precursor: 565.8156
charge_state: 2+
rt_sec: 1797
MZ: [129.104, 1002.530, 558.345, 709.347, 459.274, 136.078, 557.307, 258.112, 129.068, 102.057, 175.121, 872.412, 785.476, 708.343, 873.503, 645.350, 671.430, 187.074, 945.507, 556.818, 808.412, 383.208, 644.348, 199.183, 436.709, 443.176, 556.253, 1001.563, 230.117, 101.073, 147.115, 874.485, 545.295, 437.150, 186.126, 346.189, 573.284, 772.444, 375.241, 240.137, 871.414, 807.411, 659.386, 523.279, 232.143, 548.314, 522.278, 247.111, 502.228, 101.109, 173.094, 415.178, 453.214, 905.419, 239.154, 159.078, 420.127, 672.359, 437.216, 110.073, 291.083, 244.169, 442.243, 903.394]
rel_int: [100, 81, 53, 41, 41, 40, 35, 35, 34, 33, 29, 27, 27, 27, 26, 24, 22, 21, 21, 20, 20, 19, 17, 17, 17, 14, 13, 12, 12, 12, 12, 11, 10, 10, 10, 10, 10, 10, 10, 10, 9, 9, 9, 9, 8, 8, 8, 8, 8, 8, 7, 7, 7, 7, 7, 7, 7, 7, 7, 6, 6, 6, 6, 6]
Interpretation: KGC[+57.0215]NIVLNGR
P(correct): 0.99
Next best: none found
Modifications: carbamidomethylation on C3 | Theoretical neutral mass: 1129.6026 Da | Precursor mass error: +12.4 ppm | Bonds covered: 9 of 9 | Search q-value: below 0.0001 | Protein match: 3-oxoacyl-[acyl-carrier-protein] reductase (fabG, A0AAW8RB06) | Residues whose order the peaks leave open: none
Explained peaks:
  175.121 y1 +R
  232.143 y2 +G
  346.189 y3 +N
  459.274 y4 +L
  558.345 y5 +V
  671.430 y6 +I
  785.476 y7 +N
  945.507 y8 +C[+57.0215]
  1002.530 y9 +G
  186.126 b2 +KG
  573.284 b5 +C[+57.0215]NI
  672.359 b6 +V
  442.243 y4-NH3
  443.176 b4-NH3
  101.109 a1
  545.295 a5
  557.307 precursor-NH3(2+)

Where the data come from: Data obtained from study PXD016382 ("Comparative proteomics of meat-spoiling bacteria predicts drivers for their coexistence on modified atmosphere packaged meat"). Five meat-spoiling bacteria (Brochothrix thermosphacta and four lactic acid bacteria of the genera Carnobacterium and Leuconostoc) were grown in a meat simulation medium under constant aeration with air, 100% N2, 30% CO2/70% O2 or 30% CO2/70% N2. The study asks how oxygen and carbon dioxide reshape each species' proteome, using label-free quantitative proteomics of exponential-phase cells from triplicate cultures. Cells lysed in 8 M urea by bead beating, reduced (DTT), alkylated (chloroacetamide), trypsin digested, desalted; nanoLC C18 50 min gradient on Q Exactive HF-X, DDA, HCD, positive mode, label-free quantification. Experimental condition: material: bacterial cells; medium: meat simulation medium; time: exponential growth phase. Digestion: trypsin. MS2 spectra: HCD, acquired on Q Exactive HF-X.